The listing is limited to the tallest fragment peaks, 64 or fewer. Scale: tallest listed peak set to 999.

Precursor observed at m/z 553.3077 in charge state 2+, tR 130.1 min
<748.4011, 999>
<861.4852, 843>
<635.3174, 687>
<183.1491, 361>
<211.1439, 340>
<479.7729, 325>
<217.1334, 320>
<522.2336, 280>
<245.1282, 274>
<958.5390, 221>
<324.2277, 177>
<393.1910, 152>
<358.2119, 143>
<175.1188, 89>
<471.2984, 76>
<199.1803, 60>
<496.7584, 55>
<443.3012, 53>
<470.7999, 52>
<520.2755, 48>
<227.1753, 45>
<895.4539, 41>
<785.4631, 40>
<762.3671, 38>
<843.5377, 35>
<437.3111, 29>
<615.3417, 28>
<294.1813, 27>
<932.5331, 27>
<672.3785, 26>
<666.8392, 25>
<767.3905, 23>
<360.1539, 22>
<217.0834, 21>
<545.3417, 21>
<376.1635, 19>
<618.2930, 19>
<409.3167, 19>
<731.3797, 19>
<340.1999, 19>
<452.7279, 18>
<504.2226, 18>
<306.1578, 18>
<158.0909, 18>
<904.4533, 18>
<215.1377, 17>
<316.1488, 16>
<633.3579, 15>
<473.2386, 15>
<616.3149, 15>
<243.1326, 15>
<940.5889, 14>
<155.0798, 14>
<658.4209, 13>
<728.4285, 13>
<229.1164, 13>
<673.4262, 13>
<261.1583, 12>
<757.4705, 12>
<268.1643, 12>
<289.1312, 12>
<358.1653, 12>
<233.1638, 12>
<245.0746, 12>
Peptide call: FPLLLESMR (0.99)
Modifications: none
Elemental formula: C51H84N12O13S
Monoisotopic mass: 1104.6002 Da
Mass error: +0.6 ppm
Explained intensity: 88%
Neutral mass: 1104.601 Da
Residues whose order the peaks leave open: none
Ions assigned: y1+ at 175.1188, y2+ at 306.1578, y3+ at 393.1910, y4+ at 522.2336, y5+ at 635.3174, y6+ at 748.4011, y7+ at 861.4852, y8+ at 958.5390, y8++ at 479.7729, b2+ at 245.1282, b3+ at 358.2119, b4+ at 471.2984, y1-NH3+ at 158.0909, y2-NH3+ at 289.1312, y3-NH3+ at 376.1635, y4-H2O+ at 504.2226, y5-NH3+ at 618.2930, y6-NH3+ at 731.3797, b3-H2O+ at 340.1999, a2+ at 217.1334, a4+ at 443.3012, internal-PL-CO at 183.1491, internal-LL-CO at 199.1803, internal-PL at 211.1439, internal-LE-CO at 215.1377, internal-ES at 217.0834, internal-LL at 227.1753, internal-LE at 243.1326, internal-PLL at 324.2277, internal-PLLL at 437.3111

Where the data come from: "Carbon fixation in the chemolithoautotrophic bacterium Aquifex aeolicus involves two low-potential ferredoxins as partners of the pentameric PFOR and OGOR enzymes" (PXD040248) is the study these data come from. Sample species: Aquifex aeolicus. The sample: strain: VF5; material: cells; medium: SME mineral medium with thiosulfate under H2/CO2; time: late exponential phase; extract: total protein extract (5% SDS), S-Trap digestion. Digested with trypsin. The measurements used Q Exactive as the mass spectrometer and HCD for fragmentation.